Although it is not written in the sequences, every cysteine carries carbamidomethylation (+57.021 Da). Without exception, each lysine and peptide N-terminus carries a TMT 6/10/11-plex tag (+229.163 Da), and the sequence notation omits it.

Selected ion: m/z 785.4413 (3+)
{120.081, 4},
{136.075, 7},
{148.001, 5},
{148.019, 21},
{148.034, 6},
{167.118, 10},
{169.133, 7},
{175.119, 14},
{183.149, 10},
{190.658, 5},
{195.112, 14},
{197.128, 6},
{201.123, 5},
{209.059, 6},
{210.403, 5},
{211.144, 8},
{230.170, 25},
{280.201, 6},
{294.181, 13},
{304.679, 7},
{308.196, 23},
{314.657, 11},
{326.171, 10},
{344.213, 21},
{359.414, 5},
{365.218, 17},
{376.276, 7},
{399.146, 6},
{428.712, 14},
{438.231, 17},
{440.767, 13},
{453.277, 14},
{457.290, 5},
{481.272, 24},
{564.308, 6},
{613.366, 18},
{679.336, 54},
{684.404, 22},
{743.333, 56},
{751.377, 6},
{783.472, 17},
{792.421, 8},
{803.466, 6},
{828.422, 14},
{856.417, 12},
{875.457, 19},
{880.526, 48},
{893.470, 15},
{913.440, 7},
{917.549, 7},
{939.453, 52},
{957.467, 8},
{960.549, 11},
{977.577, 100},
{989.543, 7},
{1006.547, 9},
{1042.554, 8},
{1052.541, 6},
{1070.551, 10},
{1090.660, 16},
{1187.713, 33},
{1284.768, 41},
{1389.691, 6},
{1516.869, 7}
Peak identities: 175.12 y1 +R | 613.37 y5 | 684.40 y6 +A | 783.47 y7 +V | 880.53 y8 +P | 440.77 y8^2 | 977.58 y9 +P | 1090.66 y10 +L | 1187.71 y11 +P | 1284.77 y12 +P | 344.21 b1 +N | 481.27 b2 +H | 314.66 b3^2 +M(+15.99) | 743.33 b4 +D | 856.42 b5 +I | 428.71 b5^2 | 957.47 b6 +T | 1070.55 b7 +I | 960.55 y9-17 | 564.31 b3-64 | 679.34 b4-64 | 792.42 b5-64 | 893.47 b6-64 | 939.45 b6-18 | 1006.55 b7-64 | 1052.54 b7-18 | 453.28 a2 | 828.42 a5 | 1042.55 a7 | 167.12 internal PP-28 | 169.13 internal PV-28 | 183.15 internal IP-28 | 195.11 internal PP | 197.13 internal PV | 211.14 internal IP | 294.18 internal PPV | 308.20 internal IPP | 326.17 internal PEV | 365.22 internal PPVA | 230.17 intact tag
Assignment: NHM(+15.99)DITIPPLPPVAPEVLR
Certainty: 99%
Could also be: -
PTMs: oxidation on M3 | Theoretical neutral mass: 2353.3031 Da | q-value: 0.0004 | Source protein: Constitutive coactivator of PPAR-gamma-like protein 2 (Fam120c, Q8C3F2) | Protein's organism: Mus musculus | Observed mass: 2353.302 Da | Residues whose order the peaks leave open: P15-L18

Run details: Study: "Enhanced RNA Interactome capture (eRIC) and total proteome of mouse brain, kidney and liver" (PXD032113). Species: Mus musculus. Ex vivo enhanced RNA interactome capture (eRIC) was used to define the RNA-bound proteomes of mouse brain, kidney and liver, comparing UV-crosslinked organ cryosections with non-crosslinked controls and with the total proteome input. The sample: strain: C57BL/6J; genotype: wild type. Peptides were produced with trypsin as the protease. Instrument: Orbitrap Fusion Lumos.